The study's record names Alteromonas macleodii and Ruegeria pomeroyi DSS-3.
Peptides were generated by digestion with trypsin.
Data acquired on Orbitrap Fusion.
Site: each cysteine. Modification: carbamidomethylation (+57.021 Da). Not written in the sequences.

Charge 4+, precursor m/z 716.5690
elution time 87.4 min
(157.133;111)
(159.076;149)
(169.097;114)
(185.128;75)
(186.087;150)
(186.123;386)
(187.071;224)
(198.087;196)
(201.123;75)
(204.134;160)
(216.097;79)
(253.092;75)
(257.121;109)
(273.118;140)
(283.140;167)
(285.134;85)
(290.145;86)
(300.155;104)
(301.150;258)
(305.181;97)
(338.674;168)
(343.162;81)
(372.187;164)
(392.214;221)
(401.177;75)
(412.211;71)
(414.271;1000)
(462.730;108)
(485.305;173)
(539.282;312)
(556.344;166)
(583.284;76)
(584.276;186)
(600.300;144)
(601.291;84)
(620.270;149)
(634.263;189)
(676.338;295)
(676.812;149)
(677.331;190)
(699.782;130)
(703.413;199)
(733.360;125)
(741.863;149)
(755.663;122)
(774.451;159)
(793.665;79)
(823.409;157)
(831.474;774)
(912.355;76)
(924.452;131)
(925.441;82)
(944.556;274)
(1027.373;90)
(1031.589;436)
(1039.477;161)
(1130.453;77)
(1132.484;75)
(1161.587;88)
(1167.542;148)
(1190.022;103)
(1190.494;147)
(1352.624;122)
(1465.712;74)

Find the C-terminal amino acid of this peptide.
Lysine [K].

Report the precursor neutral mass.
By the relation M = (m/z − 1.00728) × 4, M is 2862.247 Da.

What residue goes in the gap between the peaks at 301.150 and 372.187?
The residue mass of alanine (A) is 71.037, which matches the gap of 71.037.

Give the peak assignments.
{"157.133": "internal-AL-CO", "159.076": "internal-TG", "169.097": "b(2)-NH3", "185.128": "internal-AL", "186.087": "internal-GGA", "186.123": "b(2)", "187.071": "internal-DA", "204.134": "y(2)", "253.092": "internal-DH", "283.140": "b(3)-H2O", "285.134": "internal-FH", "300.155": "internal-DAL", "301.150": "b(3)", "305.181": "y(3)", "338.674": "y(6)^2", "343.162": "internal-LDGG", "372.187": "b(4)", "392.214": "y(4)", "412.211": "y(7)^2", "462.730": "y(8)^2", "539.282": "y(5)", "584.276": "y(11)^2", "600.300": "b(6)", "634.263": "b(13)^2", "676.338": "y(6)", "676.812": "y(14)^2", "699.782": "b(14)^2", "733.360": "y(15)^2", "793.665": "y(24)^3", "823.409": "y(7)", "924.452": "y(8)", "1039.477": "y(9)", "1130.453": "b(12)", "1132.484": "y(23)^2", "1167.542": "y(11)", "1352.624": "y(14)", "1465.712": "y(15)"}

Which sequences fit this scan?
GKDALDGGEGDDHMLGGAGADTFHFSTGK (prob. 99%)
Looks chimeric with: GSAGQSLGAFAAPGLK (2+), giving b(3) 216.097, b(4) 273.118, b(5) 401.177, y(4) 414.271, y(5) 485.305, y(6) 556.344, b(7) 601.291, y(7) 703.413, y(8) 774.451, y(9) 831.474, y(10) 944.556, y(11) 1031.589